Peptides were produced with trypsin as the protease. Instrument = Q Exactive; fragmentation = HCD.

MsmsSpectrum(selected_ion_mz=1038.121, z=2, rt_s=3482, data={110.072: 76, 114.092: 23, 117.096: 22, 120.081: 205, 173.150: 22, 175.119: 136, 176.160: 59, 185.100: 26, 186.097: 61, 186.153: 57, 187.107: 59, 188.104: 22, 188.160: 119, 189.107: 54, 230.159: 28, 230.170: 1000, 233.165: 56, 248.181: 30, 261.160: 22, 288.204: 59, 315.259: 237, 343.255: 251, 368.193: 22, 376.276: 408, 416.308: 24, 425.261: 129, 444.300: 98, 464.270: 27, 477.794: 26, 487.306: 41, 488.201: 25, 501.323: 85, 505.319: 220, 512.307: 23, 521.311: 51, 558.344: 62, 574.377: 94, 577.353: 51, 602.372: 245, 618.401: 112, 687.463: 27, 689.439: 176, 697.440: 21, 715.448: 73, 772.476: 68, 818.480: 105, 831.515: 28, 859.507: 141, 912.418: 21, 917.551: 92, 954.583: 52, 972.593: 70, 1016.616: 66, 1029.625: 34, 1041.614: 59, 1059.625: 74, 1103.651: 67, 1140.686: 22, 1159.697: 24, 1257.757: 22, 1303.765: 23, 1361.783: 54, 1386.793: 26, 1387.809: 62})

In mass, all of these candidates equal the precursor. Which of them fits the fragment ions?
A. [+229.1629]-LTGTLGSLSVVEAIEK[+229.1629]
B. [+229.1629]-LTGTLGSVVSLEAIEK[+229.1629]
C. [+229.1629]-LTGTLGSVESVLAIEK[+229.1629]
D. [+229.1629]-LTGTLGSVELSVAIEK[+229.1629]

Answer: A

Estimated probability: 0.99
Ions assigned: y1 = 376.28, y2 = 505.32, y3 = 618.40, y4 = 689.44, y5 = 818.48, y6 = 917.55, y7 = 1016.62, y8 = 1103.65, y10 = 1303.77, b1 = 343.26, b2 = 444.30, b3 = 501.32, b4 = 602.37, b5 = 715.45, b6 = 772.48, b7 = 859.51, b8 = 972.59, b9 = 1059.63, b11 = 1257.76, b12 = 1386.79, y2-H2O = 487.31, b5-H2O = 697.44, b8-H2O = 954.58, b9-H2O = 1041.61, b10-H2O = 1140.69, a1 = 315.26, a2 = 416.31, a4 = 574.38, a5 = 687.46, a7 = 831.52, SV internal = 187.11, tag ion = 230.17